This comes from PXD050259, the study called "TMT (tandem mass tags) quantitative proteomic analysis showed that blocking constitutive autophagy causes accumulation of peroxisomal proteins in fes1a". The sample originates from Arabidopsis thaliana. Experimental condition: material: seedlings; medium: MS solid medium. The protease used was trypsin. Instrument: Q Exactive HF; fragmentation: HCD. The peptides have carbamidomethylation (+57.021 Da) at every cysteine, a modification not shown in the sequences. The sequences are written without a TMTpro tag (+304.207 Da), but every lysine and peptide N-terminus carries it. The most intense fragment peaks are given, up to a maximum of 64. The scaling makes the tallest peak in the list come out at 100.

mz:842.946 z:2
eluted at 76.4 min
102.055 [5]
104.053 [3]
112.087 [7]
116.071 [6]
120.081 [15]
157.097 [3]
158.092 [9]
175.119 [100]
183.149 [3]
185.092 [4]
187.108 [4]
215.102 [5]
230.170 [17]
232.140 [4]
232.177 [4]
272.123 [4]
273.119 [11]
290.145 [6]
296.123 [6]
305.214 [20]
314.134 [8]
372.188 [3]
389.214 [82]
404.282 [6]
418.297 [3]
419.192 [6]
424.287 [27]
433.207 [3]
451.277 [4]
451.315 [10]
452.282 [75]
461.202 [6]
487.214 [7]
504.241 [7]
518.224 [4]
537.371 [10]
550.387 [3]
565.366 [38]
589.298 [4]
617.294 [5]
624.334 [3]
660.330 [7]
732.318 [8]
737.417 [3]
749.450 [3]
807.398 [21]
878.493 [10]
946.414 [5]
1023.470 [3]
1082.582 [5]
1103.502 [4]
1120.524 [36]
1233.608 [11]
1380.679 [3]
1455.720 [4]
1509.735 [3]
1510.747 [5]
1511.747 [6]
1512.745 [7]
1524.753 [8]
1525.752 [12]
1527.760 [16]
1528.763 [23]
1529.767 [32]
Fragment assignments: 102.055 -> imm(E) | 112.087 -> imm(R-NH3) | 120.081 -> imm(F) | 157.097 -> int. GV | 158.092 -> y1-NH3 | 175.119 -> y1 | 185.092 -> int. PS | 187.108 -> int. VD-CO | 215.102 -> int. VD | 272.123 -> int. GVD | 273.119 -> y2-NH3 | 290.145 -> y2 | 296.123 -> int. PSE-H2O | 305.214 -> whole tag | 314.134 -> int. PSE | 372.188 -> y3-NH3 | 389.214 -> y3 | 419.192 -> int. FGVD | 424.287 -> a1 | 433.207 -> int. EFGV | 452.282 -> b1 | 461.202 -> int. PSEF | 487.214 -> y4-NH3 | 504.241 -> y4 | 518.224 -> int. PSEFG | 537.371 -> a2 | 565.366 -> b2 | 617.294 -> int. PSEFGV | 660.330 -> y6 | 749.450 -> b4 | 807.398 -> y7 | 878.493 -> b5 | 1023.470 -> y9 | 1082.582 -> b7 | 1103.502 -> y10-NH3 | 1120.524 -> y10 | 1233.608 -> y11
ID: FLPSEFGVDVDR, very high
Calculated mass: 1683.8793 Da
Share of listed intensity explained: 74%
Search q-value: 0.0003
Measured neutral mass: 1683.877 Da